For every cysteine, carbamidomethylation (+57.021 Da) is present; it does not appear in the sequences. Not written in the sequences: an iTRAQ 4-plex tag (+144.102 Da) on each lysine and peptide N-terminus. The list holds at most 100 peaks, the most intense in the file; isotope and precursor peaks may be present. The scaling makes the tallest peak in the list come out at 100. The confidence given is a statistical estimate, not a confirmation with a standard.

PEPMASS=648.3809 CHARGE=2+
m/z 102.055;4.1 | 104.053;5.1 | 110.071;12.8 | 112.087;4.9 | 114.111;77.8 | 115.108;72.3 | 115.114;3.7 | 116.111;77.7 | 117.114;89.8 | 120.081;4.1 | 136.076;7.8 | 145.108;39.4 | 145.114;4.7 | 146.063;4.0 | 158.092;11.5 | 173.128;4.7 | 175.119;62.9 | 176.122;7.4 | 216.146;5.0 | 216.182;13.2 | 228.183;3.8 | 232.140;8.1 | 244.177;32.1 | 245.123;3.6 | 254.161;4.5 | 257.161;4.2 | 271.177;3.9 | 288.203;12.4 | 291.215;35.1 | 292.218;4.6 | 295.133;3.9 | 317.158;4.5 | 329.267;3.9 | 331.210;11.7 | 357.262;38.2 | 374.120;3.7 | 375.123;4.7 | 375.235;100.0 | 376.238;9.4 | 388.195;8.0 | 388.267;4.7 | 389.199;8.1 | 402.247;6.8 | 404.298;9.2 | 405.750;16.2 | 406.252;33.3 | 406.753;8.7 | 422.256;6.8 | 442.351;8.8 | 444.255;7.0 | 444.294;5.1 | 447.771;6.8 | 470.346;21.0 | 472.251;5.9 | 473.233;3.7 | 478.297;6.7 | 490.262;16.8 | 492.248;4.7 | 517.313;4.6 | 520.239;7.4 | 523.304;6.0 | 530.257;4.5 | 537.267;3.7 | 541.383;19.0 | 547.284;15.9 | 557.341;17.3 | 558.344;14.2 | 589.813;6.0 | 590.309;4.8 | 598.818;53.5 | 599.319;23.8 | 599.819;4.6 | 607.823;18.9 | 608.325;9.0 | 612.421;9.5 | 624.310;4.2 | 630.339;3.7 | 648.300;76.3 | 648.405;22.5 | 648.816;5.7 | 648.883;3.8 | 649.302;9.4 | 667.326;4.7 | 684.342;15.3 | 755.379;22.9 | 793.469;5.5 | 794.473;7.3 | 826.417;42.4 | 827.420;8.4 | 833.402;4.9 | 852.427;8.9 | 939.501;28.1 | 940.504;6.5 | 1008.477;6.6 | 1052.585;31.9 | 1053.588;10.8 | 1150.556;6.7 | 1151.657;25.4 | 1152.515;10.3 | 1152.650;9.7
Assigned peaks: 175.119 is y1 | 288.203 is y2 | 375.235 is y3 | 490.262 is y4 | 547.284 is y5 | 684.342 is y6 | 755.379 is y7 | 826.417 is y8 | 939.501 is y9 | 1052.585 is y10 | 244.177 is b1 | 357.262 is b2 | 470.346 is b3 | 541.383 is b4 | 612.421 is b5 | 158.092 is y1-NH3 | 271.177 is y2-NH3 | 472.251 is y4-H2O | 473.233 is y4-NH3 | 530.257 is y5-NH3 | 216.182 is a1 | 329.267 is a2 | 442.351 is a3 | 110.071 is imm. H | 112.087 is imm. R-NH3 | 145.108 is cleaved tag | 114.111 is reporter | 115.108 is reporter | 115.114 is reporter | 116.111 is reporter | 117.114 is reporter | 176.122 is y1 iso1 | 376.238 is y3 iso1 | 827.420 is y8 iso1 | 940.504 is y9 iso1 | 1053.588 is y10 iso1
Top candidate: VLIAAHGN(+0.98)SLR
Probability correct: 99%
Molecular formula: C54[13C]3H98N17[15N]O16; Calculated monoisotopic mass: 1294.7479 Da; Precursor error: -0.5 ppm; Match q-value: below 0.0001; Observed mass: 1294.747 Da; Residues whose order the peaks leave open: none

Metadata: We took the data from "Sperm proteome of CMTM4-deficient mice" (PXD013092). The material is from Mus musculus. Sample conditions: material: sperm; itraq mix: Cmtm4 knockout and wild type. Protein digestion was performed with trypsin. MS used: Q Exactive.